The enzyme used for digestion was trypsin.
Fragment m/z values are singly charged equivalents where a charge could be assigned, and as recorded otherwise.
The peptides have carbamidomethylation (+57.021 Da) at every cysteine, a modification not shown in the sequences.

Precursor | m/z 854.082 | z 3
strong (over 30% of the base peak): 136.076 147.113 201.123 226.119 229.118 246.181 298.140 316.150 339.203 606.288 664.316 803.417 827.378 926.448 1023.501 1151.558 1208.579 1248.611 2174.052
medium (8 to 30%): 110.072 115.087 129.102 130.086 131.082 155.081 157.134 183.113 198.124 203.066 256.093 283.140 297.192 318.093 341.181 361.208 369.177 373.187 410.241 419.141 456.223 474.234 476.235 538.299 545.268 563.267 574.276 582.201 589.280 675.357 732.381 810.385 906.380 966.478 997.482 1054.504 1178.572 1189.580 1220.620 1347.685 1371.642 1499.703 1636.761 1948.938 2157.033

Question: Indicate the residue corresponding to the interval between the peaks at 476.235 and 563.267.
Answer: Observed 87.032, residue mass 87.032, matched to serine (S).

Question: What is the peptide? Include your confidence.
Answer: LDSAPQLAQHGAYGPGAVYTSDDVK (prob. 99%)

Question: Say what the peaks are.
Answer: 110.072 [imm H] | 129.102 [y1-H2O] | 130.086 [y1-NH3] | 136.076 [imm Y] | 147.113 [y1] | 155.081 [int GP] | 198.124 [int PQ-CO] | 201.123 [a2] | 203.066 [int DS] | 226.119 [int PQ] | 229.118 [b2] | 246.181 [y2] | 283.140 [int GPGA] | 298.140 [b3-H2O] | 316.150 [b3] | 318.093 [int SDD] | 339.203 [int PQL] | 361.208 [y3] | 369.177 [b4-H2O] | 410.241 [int APQL] | 419.141 [int TSDD] | 476.235 [y4] | 538.299 [int PQLAQ] | 563.267 [y5] | 664.316 [y6] | 675.357 [int PQLAQH] | 827.378 [y7] | 926.448 [y8] | 997.482 [y9] | 1054.504 [y10] | 1151.558 [y11] | 1208.579 [y12] | 1371.642 [y13] | 1499.703 [y15] | 1636.761 [y16] | 1948.938 [y19] | 2157.033 [y21-NH3] | 2174.052 [y21]

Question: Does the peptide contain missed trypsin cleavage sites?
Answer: There are none.

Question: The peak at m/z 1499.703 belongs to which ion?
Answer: The peak at m/z 1499.703 is the ion y15, which here means the last 15 residues (GAYGPGAVYTSDDVK), charge 1+.

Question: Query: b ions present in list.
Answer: b2 and b3.

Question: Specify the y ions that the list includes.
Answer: y1, y2, y3, y4, y5, y6, y7, y8, y9, y10, y11, y12, y13, y15, y16, y19 and y21.